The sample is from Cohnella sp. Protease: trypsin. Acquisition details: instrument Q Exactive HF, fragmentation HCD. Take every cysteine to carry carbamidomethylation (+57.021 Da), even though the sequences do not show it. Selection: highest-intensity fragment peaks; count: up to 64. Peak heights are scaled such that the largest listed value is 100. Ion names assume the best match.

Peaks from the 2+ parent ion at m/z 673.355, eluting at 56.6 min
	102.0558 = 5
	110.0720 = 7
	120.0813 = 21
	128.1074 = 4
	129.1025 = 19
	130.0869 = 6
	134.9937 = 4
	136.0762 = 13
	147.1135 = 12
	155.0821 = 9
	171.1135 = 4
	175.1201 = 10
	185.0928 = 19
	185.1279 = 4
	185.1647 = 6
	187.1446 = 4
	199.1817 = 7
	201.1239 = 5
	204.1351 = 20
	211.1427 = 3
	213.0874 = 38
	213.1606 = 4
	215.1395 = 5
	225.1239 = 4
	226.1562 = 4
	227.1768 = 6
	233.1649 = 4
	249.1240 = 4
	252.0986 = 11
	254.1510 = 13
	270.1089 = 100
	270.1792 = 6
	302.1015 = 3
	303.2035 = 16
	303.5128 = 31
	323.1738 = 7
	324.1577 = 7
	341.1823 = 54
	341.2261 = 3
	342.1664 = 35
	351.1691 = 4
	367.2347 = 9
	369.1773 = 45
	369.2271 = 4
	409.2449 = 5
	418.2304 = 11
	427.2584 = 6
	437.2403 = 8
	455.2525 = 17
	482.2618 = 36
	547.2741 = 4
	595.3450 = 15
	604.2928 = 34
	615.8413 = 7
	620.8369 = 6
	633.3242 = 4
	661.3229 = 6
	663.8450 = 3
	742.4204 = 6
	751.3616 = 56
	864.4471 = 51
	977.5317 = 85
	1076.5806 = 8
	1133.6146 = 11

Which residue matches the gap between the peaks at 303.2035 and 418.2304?
Peak-to-peak difference 115.0269; matches aspartate (D), residue mass 115.0269.

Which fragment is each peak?
y1 = 147.1135; y2 = 204.1351; y3 = 303.2035; y4 = 418.2304; y5 = 547.2741; y6 = 604.2928; y7 = 751.3616; y8 = 864.4471; y9 = 977.5317; y11 = 1133.6146; y12++ = 615.8413; b2 = 213.0874; b3 = 270.1089; b4 = 369.1773; b5 = 482.2618; b6 = 595.3450; b7 = 742.4204; y1-H2O = 129.1025; y1-NH3 = 130.0869; b3-H2O = 252.0986; b4-H2O = 351.1691; a2 = 185.0928; a4 = 341.1823; internal PG = 155.0821; internal VL-CO = 185.1647; internal LL-CO = 199.1817; internal VL = 213.1606; internal LL = 227.1768; internal PGV = 254.1510; internal GVL = 270.1792; internal GED = 302.1015; internal PGVL = 367.2347; immonium E = 102.0558; immonium F = 120.0813

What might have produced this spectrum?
{"DPGVLLFGEDVGK": "99%"}

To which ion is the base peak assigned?
It is b3 at m/z 270.1089: the first 3 residues (DPG), charge 1+.

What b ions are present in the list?
b2, b3, b4, b5, b6 and b7.

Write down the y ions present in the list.
y1, y2, y3, y4, y5, y6, y7, y8, y9, y11 and y12.